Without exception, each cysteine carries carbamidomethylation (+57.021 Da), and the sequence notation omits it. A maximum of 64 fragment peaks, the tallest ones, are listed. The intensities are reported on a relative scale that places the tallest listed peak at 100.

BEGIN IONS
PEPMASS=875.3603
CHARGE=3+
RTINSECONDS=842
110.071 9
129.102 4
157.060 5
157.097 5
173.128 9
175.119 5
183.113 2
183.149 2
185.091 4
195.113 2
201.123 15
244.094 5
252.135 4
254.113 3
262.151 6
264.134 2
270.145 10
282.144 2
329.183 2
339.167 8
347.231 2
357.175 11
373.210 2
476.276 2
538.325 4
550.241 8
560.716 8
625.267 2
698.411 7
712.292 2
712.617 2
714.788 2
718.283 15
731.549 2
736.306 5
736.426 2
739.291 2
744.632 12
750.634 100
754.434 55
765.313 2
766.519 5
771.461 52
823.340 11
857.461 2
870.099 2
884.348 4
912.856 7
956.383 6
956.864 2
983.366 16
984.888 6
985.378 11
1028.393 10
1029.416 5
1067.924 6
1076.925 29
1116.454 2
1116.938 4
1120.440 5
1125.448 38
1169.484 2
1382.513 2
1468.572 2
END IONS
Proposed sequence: LSSSPPSGSGGGGGASSSSHCSGESQCR
Reliability: firm
PTMs: only the fixed ones; Formula: C98H158N36O45S2; Calculated mass: 2623.0623 Da; Precursor error: -1.2 ppm; Matched intensity: 46%; Backbone bonds with an ion: 15 of 27; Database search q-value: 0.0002; Source protein: Nuclear protein AMMECR1 (AMMECR1, Q9Y4X0); Organism: Homo sapiens; Neutral mass: 2623.059 Da
Assigned peaks: y1 175.12, y4 550.24, y6 736.31, y7 823.34, y8 983.37, y9 1120.44, y9++ 560.72, y13 1468.57, y18++ 884.35, y19++ 912.86, y20++ 956.38, y21++ 984.89, y22++ 1028.39, y23++ 1076.93, y24++ 1125.45, b2 201.12, y6-H2O 718.28, y23-H2O++ 1067.92, y24-H2O++ 1116.45, y24-NH3++ 1116.94, b2-H2O 183.11, b3-H2O 270.15, b4-H2O 357.18, a2 173.13, int. SP-CO 157.10, int. SP 185.09, int. PP 195.11, int. SPP-H2O 264.13, int. SPP 282.14, int. PPSG 339.17, H immonium 110.07

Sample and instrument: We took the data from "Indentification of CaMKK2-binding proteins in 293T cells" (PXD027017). The sample was sourced from Homo sapiens. Recorded for this sample: strain: HEK293T; material: cells; genotype: Flag empty vector; treatment: pull-down control (Flag empty vector); extract: anti-Flag immunoprecipitate. Cleavage enzyme: trypsin. Instrument used: Q Exactive. Fragmentation used: HCD.